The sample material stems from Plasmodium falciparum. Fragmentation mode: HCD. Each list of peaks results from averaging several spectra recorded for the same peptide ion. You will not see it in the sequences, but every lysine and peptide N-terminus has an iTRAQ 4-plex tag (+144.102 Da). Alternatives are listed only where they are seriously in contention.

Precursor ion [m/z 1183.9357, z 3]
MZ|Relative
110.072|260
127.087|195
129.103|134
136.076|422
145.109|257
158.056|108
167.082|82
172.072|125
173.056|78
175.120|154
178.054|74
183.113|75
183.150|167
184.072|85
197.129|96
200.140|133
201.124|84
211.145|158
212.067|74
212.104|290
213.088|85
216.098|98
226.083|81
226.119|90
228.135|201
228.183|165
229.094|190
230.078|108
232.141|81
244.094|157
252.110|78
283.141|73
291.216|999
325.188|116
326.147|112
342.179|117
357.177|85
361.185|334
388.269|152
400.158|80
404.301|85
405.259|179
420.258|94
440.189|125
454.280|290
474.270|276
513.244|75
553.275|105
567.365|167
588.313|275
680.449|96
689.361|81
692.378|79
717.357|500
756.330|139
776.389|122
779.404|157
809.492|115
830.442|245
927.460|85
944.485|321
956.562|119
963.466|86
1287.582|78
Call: SEINELNPNNNLLYDNMPLNHFEILYK
Confidence in the match: high, 99%
Calculated mass: 3548.7853 Da
Share of listed intensity explained: 70%
What each peak is: Imm-H 110.072; Imm-Y 136.076; tag ion 145.109; int PL-CO 183.150; int IN-CO 200.140; int PL 211.145; int NP 212.104; int NE-CO 216.098; int NE-H2O 226.083; int IN 228.135; int NN 229.094; int DN 230.078; b1 232.141; int NE 244.094; int NH 252.110; y1 291.216; int LNP 325.188; int NPN 326.147; int NNL 342.179; int EIN 357.177; b2 361.185; int NPNN 440.189; y2 454.280; b3 474.270; int PNNNL 553.275; y3 567.365; b4 588.313; y4 680.449; a5 689.361; b5 717.357; y5 809.492; b6 830.442; b7-NH3 927.460; b7 944.485; y6 956.562